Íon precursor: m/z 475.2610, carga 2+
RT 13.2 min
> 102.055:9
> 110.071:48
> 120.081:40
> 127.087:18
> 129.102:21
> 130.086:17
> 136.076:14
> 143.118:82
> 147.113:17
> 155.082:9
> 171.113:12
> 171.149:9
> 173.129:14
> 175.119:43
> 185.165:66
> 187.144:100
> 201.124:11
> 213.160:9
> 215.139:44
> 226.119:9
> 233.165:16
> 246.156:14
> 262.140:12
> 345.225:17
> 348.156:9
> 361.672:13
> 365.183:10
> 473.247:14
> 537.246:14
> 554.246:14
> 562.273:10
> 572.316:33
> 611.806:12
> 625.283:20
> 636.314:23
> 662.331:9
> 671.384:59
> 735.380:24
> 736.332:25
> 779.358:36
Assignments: 175.119 is y1+, 537.246 is y4+, 636.314 is y5+, 735.380 is y6+, 215.139 is b2+, 473.247 is y4-CH4SO+, 572.316 is y5-CH4SO+, 671.384 is y6-CH4SO+, 187.144 is a2+
Top candidate: TLVVNTM[+15.9949]R
Estimated probability: 0.99
Chemical formula: C39H72N12O13S | Precursor error: +1.3 ppm | Matched intensity: 36% | Cleavages seen: 4 of 7 | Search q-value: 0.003 | Neutral mass: 948.507 Da | Order taken from the database: T1-L2, N5-M7

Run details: Digestion protease: trypsin. Dissociation method: HCD.